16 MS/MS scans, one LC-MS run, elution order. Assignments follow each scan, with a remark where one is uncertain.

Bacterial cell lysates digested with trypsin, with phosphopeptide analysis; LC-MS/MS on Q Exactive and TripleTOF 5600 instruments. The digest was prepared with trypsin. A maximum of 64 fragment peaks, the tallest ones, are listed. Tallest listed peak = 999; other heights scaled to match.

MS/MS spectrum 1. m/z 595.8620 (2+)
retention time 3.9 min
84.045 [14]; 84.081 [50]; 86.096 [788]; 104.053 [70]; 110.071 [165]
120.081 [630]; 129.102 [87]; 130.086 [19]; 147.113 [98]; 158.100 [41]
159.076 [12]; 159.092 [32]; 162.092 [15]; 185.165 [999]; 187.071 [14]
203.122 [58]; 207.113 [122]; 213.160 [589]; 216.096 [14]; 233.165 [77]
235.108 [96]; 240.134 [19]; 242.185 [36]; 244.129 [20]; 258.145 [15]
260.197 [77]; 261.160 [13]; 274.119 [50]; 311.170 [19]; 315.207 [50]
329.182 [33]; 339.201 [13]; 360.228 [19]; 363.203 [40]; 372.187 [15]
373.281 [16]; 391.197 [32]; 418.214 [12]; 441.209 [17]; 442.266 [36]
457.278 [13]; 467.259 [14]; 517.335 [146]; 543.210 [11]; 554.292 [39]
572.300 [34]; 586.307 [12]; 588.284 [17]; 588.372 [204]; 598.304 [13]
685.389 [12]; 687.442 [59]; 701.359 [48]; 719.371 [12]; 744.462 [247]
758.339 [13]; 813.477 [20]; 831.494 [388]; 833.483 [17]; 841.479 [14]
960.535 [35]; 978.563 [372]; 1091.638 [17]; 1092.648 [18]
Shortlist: {"VLFSGVAGSLIK": 0.99}
Annotated peaks:
147.113: y1
260.197: y2
373.281: y3
517.335: y5
588.372: y6
687.442: y7
744.462: y8
831.494: y9
978.563: y10
1091.638: y11
213.160: b2
360.228: b3
129.102: y1-H2O
130.086: y1-NH3
242.185: y2-H2O
813.477: y9-H2O
185.165: a2
207.113: internal FS-CO
216.096: internal AGS
233.165: internal LF-CO
235.108: internal FS
240.134: internal GSL-H2O
244.129: internal SGV
258.145: internal GSL
261.160: internal LF
329.182: internal AGSL
391.197: internal FSGV
84.081: imm K-NH3
86.096: imm L/I
120.081: imm F
1092.648: y11 isotope

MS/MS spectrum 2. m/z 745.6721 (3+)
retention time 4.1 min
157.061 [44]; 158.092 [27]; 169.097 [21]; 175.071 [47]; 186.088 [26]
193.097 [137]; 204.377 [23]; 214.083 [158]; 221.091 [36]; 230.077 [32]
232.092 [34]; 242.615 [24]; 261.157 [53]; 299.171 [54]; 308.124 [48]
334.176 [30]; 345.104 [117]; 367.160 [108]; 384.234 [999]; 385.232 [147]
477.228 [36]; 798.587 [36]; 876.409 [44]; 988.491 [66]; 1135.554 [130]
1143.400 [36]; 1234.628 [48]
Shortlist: {"SSGYVDNDYVFLFHNTDNK": 0.90}
Annotated peaks:
261.157: y2
477.228: y4
988.491: y8
1135.554: y9
1234.628: y10
175.071: b2
232.092: b3
157.061: b2-H2O
214.083: b3-H2O
308.124: internal SGY
345.104: internal DND

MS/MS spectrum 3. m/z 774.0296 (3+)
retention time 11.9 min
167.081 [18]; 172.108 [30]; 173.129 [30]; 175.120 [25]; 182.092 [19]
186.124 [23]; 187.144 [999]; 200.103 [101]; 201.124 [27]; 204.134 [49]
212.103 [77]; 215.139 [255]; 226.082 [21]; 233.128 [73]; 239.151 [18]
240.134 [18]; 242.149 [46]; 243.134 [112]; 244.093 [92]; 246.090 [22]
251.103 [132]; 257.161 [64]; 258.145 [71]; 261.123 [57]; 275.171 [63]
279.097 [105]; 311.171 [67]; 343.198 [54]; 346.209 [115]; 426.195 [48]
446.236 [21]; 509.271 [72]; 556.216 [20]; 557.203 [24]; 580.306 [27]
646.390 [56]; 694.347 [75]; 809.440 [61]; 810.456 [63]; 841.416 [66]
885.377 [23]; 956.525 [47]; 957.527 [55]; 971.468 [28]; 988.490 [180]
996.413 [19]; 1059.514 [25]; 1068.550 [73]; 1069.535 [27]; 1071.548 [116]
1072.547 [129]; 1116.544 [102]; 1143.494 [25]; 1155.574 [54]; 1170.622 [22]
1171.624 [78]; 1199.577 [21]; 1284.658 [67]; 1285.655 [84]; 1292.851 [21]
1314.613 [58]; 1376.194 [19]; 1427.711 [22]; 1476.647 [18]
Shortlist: {"TLQAMNELNMGEFFNAYAQK": 0.90}
Annotated peaks:
275.171: y2
346.209: y3
509.271: y4
580.306: y5
694.347: y6
841.416: y7
988.490: y8
215.139: b2
343.198: b3
257.161: y2-H2O
258.145: y2-NH3
971.468: y8-NH3
187.144: a2
172.108: internal QA-CO
200.103: internal QA
226.082: internal NE-H2O
242.149: internal LQ
243.134: internal EL
244.093: internal NE
246.090: internal MN

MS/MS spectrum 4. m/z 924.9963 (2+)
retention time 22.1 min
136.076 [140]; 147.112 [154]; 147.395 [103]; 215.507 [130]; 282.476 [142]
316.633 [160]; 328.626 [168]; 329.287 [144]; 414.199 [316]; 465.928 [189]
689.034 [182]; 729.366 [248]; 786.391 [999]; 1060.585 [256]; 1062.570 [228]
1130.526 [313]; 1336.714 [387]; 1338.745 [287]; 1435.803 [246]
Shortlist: {"GGEVAVYLTGLYTHQIK": 0.90}
Annotated peaks:
147.112: y1
1336.714: y11
1435.803: y12
414.199: b5
1060.585: b11
786.391: b15-H2O++
136.076: imm Y

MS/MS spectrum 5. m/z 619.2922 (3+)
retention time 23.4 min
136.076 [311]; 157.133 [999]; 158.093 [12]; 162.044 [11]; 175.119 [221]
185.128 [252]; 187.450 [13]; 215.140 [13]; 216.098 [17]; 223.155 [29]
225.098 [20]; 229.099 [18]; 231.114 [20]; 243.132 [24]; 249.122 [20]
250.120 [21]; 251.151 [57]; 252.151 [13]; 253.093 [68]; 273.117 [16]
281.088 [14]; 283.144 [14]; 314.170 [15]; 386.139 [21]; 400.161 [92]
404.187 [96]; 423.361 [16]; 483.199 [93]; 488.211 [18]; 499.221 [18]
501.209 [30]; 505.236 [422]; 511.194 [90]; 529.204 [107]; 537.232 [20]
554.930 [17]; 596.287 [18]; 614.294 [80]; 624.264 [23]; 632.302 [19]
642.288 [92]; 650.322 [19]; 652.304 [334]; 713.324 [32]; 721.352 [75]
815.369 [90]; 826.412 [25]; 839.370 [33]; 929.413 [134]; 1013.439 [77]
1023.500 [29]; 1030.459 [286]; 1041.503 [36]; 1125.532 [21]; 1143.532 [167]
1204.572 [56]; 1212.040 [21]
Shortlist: {"AIEFDHLTNYFTNDR": 0.50, "ALEFDHLTNYFTNDR": 0.50}
Mass alone cannot separate the I and L versions.
Annotated peaks, assuming the first:
175.119: y1
404.187: y3
505.236: y4
652.304: y5
815.369: y6
929.413: y7
1030.459: y8
1143.532: y9
185.128: b2
314.170: b3
713.324: b6
826.412: b7
1041.503: b9
1204.572: b10
158.093: y1-NH3
273.117: y2-NH3
488.211: y4-NH3
1013.439: y8-NH3
1125.532: y9-H2O
1023.500: b9-H2O
157.133: a2
215.140: internal LT
216.098: internal TN
223.155: internal HL-CO
225.098: internal DH-CO
231.114: internal FT-H2O
243.132: internal IE
249.122: internal FT
251.151: internal HL
253.093: internal DH
400.161: internal FDH
529.204: internal EFDH
136.076: imm Y
252.151: internal HL isotope

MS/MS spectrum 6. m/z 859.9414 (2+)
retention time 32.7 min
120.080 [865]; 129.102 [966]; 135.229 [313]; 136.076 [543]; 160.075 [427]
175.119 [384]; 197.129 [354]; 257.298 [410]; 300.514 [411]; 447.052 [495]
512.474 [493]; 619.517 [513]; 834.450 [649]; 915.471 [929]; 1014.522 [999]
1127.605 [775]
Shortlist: {"KYDANLVDFTTYLR": 0.90}
Annotated peaks:
175.119: y1
915.471: y7
1014.522: y8
1127.605: y9
120.080: imm F
136.076: imm Y

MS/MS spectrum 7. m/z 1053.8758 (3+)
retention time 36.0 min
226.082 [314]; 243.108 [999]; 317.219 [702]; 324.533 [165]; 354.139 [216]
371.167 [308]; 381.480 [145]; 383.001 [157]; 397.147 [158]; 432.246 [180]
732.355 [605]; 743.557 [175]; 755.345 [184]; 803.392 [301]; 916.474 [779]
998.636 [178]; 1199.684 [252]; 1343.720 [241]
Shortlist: {"NQQGNNVATLINAHLNNGSGLIIAGNEDGIK": 0.45, "NQQGNNVATIINAHLNNGSGLIIAGNEDGIK": 0.45}
Mass alone cannot separate the I and L versions.
Annotated peaks, assuming the first:
317.219: y3
432.246: y4
732.355: y7
803.392: y8
916.474: y9
1343.720: y14
243.108: b2
371.167: b3
755.345: b7
226.082: b2-NH3
354.139: b3-NH3

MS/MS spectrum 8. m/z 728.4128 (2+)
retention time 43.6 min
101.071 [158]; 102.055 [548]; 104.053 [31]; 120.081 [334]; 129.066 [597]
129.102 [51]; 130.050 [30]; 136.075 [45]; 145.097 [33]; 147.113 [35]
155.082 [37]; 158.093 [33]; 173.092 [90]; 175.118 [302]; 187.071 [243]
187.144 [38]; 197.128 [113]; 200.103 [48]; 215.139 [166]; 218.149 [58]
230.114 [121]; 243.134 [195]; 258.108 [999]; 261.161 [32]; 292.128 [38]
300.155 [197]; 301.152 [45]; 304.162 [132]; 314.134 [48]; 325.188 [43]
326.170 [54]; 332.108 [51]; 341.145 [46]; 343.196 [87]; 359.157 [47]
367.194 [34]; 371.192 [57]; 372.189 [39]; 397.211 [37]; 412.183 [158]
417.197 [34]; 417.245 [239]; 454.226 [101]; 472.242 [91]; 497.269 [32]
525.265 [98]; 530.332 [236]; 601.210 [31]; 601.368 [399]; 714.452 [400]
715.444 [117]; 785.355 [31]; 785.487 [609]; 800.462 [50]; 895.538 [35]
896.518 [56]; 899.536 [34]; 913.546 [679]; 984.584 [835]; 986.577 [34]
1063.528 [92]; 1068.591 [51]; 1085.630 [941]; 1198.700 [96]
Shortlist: {"AGELTAQALALLER": 0.99}
Annotated peaks:
175.118: y1
304.162: y2
417.245: y3
530.332: y4
601.368: y5
714.452: y6
785.487: y7
913.546: y8
984.584: y9
1085.630: y10
129.066: b2
258.108: b3
371.192: b4
472.242: b5
158.093: y1-NH3
895.538: y8-H2O
896.518: y8-NH3
454.226: b5-H2O
525.265: b6-H2O
101.071: a2
230.114: a3
343.196: a4
145.097: internal TA-CO
155.082: internal TA-H2O
173.092: internal TA
187.071: internal GE
187.144: internal LT-CO
197.128: internal LT-H2O
200.103: internal AQ
215.139: internal LT
243.134: internal EL
300.155: internal GEL
301.152: internal TAQ
372.189: internal TAQA
102.055: imm E
715.444: y6 isotope

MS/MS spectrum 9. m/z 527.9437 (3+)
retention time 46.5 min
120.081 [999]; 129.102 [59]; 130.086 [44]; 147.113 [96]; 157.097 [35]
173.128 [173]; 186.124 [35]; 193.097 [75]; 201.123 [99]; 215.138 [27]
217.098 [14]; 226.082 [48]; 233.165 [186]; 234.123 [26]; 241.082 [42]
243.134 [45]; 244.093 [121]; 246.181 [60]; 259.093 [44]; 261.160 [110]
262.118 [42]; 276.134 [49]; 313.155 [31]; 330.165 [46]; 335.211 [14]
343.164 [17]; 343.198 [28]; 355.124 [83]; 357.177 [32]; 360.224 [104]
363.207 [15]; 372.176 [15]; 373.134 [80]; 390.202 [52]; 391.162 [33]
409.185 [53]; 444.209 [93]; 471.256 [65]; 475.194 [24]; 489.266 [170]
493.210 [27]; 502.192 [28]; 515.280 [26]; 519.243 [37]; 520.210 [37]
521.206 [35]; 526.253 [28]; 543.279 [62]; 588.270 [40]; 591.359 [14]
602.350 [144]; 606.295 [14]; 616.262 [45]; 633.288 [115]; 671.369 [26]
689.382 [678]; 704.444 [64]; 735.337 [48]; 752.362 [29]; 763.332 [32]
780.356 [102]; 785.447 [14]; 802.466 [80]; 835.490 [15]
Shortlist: {"FLEENFLSLENVK": 0.99}
Annotated peaks:
147.113: y1
246.181: y2
360.224: y3
489.266: y4
602.350: y5
689.382: y6
802.466: y7
261.160: b2
390.202: b3
519.243: b4
633.288: b5
780.356: b6
129.102: y1-H2O
130.086: y1-NH3
343.198: y3-NH3
471.256: y4-H2O
671.369: y6-H2O
785.447: y7-NH3
616.262: b5-NH3
763.332: b6-NH3
233.165: a2
752.362: a6
173.128: internal LS-CO
201.123: internal LS
215.138: internal LE-CO
226.082: internal EN-H2O
234.123: internal NF-CO
241.082: internal EE-H2O
243.134: internal LE
244.093: internal EN
259.093: internal EE
262.118: internal NF
330.165: internal SLE
343.164: internal ENV
355.124: internal EEN-H2O
357.177: internal LEN
372.176: internal LEE
373.134: internal EEN
391.162: internal ENF
444.209: internal SLEN
520.210: internal EENF
120.081: imm F

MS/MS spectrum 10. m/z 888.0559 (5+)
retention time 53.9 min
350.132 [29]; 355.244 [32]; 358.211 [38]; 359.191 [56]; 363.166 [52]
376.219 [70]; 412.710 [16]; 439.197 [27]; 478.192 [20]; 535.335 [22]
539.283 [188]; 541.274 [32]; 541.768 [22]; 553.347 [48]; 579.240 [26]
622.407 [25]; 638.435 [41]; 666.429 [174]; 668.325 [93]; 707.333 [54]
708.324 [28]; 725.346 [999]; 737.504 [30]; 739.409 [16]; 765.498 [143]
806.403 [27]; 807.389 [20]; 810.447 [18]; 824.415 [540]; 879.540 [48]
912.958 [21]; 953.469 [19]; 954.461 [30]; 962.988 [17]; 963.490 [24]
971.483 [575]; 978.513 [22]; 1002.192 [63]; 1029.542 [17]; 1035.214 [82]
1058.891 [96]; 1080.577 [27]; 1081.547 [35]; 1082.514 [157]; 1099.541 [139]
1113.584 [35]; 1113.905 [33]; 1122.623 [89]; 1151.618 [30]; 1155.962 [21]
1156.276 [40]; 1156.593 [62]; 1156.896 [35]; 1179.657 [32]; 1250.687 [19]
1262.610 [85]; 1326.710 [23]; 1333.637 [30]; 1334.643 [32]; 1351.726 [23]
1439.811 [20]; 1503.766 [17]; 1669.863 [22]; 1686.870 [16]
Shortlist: {"VRVPTIVNQDGFLC(+57.02)SHTVQNVRPLSDAVAYQFVGEYQTK": 0.99}
Annotated peaks:
376.219: y3
539.283: y4
668.325: y5
725.346: y6
824.415: y7
412.710: y7++
971.483: y8
1099.541: y9
1262.610: y10
1333.637: y11
1503.766: y13
355.244: b3
553.347: b5
666.429: b6
765.498: b7
879.540: b8
1122.623: b10
1179.657: b11
1326.710: b12
1439.811: b13
1686.870: b15
962.988: b17++
978.513: b26+++
1002.192: b27+++
1035.214: b28+++
1058.891: b29+++
358.211: y3-H2O
359.191: y3-NH3
707.333: y6-H2O
708.324: y6-NH3
806.403: y7-H2O
807.389: y7-NH3
953.469: y8-H2O
954.461: y8-NH3
1081.547: y9-H2O
1082.514: y9-NH3
541.274: y9-H2O++
541.768: y9-NH3++
535.335: b5-H2O
1669.863: b15-NH3
638.435: a6
737.504: a7
350.132: internal GEY
363.166: internal AYQ
439.197: internal YQF
478.192: internal GEYQ
963.490: b17++ isotope
1334.643: y11 isotope

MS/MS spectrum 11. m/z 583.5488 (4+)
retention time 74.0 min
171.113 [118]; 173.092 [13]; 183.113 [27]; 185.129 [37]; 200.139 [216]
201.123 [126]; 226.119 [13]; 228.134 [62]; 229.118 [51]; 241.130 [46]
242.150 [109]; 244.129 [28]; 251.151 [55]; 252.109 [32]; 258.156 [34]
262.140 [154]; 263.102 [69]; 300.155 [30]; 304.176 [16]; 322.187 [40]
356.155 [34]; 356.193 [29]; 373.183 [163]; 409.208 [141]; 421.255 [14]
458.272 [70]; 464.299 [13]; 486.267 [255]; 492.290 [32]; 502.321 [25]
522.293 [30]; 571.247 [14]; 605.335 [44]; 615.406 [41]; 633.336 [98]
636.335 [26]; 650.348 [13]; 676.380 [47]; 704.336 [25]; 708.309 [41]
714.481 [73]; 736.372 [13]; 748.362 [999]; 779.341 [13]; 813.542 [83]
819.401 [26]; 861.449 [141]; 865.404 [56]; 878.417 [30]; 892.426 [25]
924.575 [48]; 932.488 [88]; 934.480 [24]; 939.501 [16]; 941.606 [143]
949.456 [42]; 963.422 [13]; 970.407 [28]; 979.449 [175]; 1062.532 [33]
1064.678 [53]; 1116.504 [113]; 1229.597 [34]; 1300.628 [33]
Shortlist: {"TRDIFDIAVALHNDNNLFDK": 0.99}
Annotated peaks:
262.140: y2
409.208: y3
522.293: y4
636.335: y5
865.404: y7
979.449: y8
1116.504: y9
1229.597: y10
1300.628: y11
258.156: b2
373.183: b3
486.267: b4
633.336: b5
748.362: b6
861.449: b7
932.488: b8
244.129: y2-H2O
241.130: b2-NH3
356.155: b3-NH3
458.272: a4
605.335: a5
171.113: internal AV
185.129: internal IA
200.139: internal NL-CO
201.123: internal DI-CO
228.134: internal NL
229.118: internal DI
242.150: internal AVA
251.151: internal LH
252.109: internal HN
263.102: internal FD
300.155: internal DIA
322.187: internal ALH
421.255: internal VALH

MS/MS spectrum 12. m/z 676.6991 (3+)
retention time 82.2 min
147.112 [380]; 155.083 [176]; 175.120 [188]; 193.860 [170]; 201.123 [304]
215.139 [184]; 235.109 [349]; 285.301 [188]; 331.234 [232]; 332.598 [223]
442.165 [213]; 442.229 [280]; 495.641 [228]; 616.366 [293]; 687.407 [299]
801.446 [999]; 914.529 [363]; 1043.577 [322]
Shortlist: {"QEAITTELVEINAGVEALK": 0.90}
Annotated peaks:
147.112: y1
331.234: y3
616.366: y6
687.407: y7
801.446: y8
914.529: y9
1043.577: y10
442.229: b4
215.139: internal IT

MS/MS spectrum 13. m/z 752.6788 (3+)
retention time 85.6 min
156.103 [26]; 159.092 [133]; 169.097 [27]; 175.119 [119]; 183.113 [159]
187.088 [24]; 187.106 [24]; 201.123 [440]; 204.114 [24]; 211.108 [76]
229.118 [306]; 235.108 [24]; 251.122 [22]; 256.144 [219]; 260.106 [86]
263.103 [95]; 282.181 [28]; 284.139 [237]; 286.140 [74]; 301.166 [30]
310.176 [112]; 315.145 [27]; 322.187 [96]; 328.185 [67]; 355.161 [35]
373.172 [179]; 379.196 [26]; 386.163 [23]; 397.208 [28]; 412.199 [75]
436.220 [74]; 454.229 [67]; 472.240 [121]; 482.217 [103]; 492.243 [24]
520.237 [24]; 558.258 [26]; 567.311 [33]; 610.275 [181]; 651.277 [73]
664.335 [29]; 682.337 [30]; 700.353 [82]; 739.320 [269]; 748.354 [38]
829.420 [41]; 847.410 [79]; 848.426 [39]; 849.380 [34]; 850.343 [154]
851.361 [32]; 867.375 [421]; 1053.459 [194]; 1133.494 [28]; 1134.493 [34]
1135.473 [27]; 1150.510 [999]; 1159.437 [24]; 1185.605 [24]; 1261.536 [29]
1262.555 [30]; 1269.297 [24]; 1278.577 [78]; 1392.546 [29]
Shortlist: {"EVVSGLDFMQPWQEQC(+57.02)FR": 0.99}
Annotated peaks:
175.119: y1
322.187: y2
482.217: y3
610.275: y4
739.320: y5
867.375: y6
1053.459: y7
1150.510: y8
1278.577: y9
229.118: b2
328.185: b3
472.240: b5
700.353: b7
847.410: b8
850.343: y6-NH3
1133.494: y8-NH3
1261.536: y9-NH3
211.108: b2-H2O
310.176: b3-H2O
397.208: b4-H2O
454.229: b5-H2O
567.311: b6-H2O
682.337: b7-H2O
201.123: a2
169.097: internal VS-H2O
187.106: internal VS
235.108: internal DF-CO
256.144: internal PW-CO
260.106: internal MQ
263.103: internal DF
284.139: internal PW
286.140: internal GLD
315.145: internal WQ
373.172: internal SGLD
386.163: internal QEQ
412.199: internal QPW
159.092: imm W
848.426: b8 isotope
851.361: y6-NH3 isotope
1134.493: y8-NH3 isotope
1262.555: y9-NH3 isotope

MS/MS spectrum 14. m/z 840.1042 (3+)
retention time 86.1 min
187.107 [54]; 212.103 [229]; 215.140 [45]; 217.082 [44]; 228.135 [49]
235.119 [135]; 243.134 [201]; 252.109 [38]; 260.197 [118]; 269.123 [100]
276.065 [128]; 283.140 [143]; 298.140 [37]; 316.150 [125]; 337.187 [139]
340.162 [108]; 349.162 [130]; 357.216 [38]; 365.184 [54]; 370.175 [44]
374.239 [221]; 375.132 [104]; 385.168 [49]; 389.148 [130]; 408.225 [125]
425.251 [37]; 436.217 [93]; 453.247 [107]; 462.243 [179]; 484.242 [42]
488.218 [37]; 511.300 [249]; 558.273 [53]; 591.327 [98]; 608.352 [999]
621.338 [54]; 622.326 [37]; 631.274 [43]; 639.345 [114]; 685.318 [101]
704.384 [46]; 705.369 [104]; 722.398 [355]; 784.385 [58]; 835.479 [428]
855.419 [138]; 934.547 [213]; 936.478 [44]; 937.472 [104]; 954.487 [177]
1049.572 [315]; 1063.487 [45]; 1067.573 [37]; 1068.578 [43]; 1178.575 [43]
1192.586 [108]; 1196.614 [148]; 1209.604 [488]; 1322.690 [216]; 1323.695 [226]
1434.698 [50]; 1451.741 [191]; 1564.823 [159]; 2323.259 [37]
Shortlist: {"IGPNASVSEVLELC(+57.02)DVLNPHNIK": 0.50, "IGPNASVSEVLELC(+57.02)DVLNPHNLK": 0.50}
Mass alone cannot separate the I and L versions.
Annotated peaks, assuming the first:
260.197: y2
374.239: y3
511.300: y4
608.352: y5
722.398: y6
835.479: y7
934.547: y8
1049.572: y9
1209.604: y10
1322.690: y11
1451.741: y12
1564.823: y13
453.247: b5
639.345: b7
855.419: b9
954.487: b10
1067.573: b11
1196.614: b12
357.216: y3-NH3
591.327: y5-NH3
705.369: y6-NH3
1192.586: y10-NH3
1434.698: y12-NH3
365.184: b4-NH3
436.217: b5-NH3
621.338: b7-H2O
622.326: b7-NH3
936.478: b10-H2O
937.472: b10-NH3
425.251: a5
187.107: internal SV
212.103: internal PN
215.140: internal LE-CO
217.082: internal SE
228.135: internal LN
235.119: internal PH
243.134: internal LE
252.109: internal HN
269.123: internal GPN
276.065: internal C(+57.02)D
283.140: internal PNA
298.140: internal VSE-H2O
316.150: internal VSE
340.162: internal GPNA
349.162: internal NPH
370.175: internal PNAS
375.132: internal C(+57.02)DV
389.148: internal LC(+57.02)D
462.243: internal LNPH
488.218: internal LC(+57.02)DV
1068.578: b11 isotope
1323.695: y11 isotope

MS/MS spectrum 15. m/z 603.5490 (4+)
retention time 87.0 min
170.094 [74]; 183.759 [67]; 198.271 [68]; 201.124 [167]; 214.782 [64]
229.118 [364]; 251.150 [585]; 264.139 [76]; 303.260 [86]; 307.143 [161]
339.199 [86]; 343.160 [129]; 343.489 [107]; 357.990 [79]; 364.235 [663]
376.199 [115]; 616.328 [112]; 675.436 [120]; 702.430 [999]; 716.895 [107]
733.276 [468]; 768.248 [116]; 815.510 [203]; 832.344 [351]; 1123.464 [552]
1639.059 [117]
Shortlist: {"LHIPIAGIVENMGSFVC(+57.02)EHC(+57.02)K": 0.90}
Annotated peaks:
307.143: y2
733.276: y5
832.344: y6
1123.464: y9
251.150: b2
364.235: b3
702.430: b7
815.510: b8
201.124: internal VE-CO
229.118: internal VE
339.199: internal PIAG
343.160: internal VEN

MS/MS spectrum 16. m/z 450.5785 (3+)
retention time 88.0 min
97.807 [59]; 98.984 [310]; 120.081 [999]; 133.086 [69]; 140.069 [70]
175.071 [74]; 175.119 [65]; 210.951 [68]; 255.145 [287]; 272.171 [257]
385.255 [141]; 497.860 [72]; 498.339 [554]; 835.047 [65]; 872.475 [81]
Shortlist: {"DSFANFGILLPR": 0.90}
Annotated peaks:
175.119: y1
272.171: y2
385.255: y3
498.339: y4
255.145: y2-NH3
175.071: a2
120.081: imm F